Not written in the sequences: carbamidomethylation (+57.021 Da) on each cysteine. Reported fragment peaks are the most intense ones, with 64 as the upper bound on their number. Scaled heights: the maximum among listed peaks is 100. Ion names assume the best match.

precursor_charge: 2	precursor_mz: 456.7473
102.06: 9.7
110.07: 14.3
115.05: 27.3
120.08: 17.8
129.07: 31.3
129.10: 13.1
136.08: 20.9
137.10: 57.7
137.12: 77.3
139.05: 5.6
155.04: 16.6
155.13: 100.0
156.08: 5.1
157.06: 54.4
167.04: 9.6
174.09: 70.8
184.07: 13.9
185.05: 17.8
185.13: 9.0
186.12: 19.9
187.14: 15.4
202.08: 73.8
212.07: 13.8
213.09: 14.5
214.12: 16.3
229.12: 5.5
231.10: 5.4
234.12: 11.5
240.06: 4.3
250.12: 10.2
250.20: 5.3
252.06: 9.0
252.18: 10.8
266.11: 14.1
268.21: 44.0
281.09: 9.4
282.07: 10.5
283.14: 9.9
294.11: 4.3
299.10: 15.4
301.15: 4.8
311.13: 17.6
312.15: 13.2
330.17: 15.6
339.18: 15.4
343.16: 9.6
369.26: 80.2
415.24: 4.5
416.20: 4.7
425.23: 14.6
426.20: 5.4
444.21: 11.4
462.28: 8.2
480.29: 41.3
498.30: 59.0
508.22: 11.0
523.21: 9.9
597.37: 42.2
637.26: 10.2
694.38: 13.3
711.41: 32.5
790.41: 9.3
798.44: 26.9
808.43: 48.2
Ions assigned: {"102.06": "Imm-E", "137.12": "y1-H2O", "155.13": "y1", "174.09": "a2", "184.07": "b2-H2O", "185.05": "b2-NH3", "186.12": "internal NV-CO", "202.08": "b2", "213.09": "internal ET-H2O", "214.12": "internal NV", "229.12": "internal VE", "231.10": "internal ET", "250.20": "y2-H2O", "268.21": "y2", "283.14": "internal SNV-H2O", "299.10": "b3-NH3", "301.15": "internal SNV", "312.15": "internal VET-H2O", "330.17": "internal VET", "343.16": "internal NVE", "369.26": "y3", "444.21": "internal NVET", "480.29": "y4-H2O", "498.30": "y4", "597.37": "y5", "694.38": "y6-NH3", "711.41": "y6", "798.44": "y7"}
Candidate peptides:
1. NSNVETLK(+8.01), probability 99%
Mods: a heavy SILAC label on K8; Elemental formula: C31[13C]6H65N9[15N]2O15; Monoisotopic mass: 911.4804 Da; Precursor error: -0.3 ppm; Share of listed intensity explained: 60%; Cleavages seen: 7 of 7; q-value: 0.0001; Protein match: DNA repair protein RAD50 (RAD50, Q92878); Location: 494-501; Taxon: Homo sapiens

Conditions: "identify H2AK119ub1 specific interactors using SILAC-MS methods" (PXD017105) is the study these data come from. Sample source (organism): Homo sapiens. Experimental condition: strain: HEK293T; material: nuclear extract pull-down; extract: mononucleosome pull-down, in-gel digest; bait: H2AK119ub1 mononucleosome and unmodified H2A mononucleosome mixed. The proteins had been digested by trypsin. Instrument = Q Exactive; fragmentation = HCD.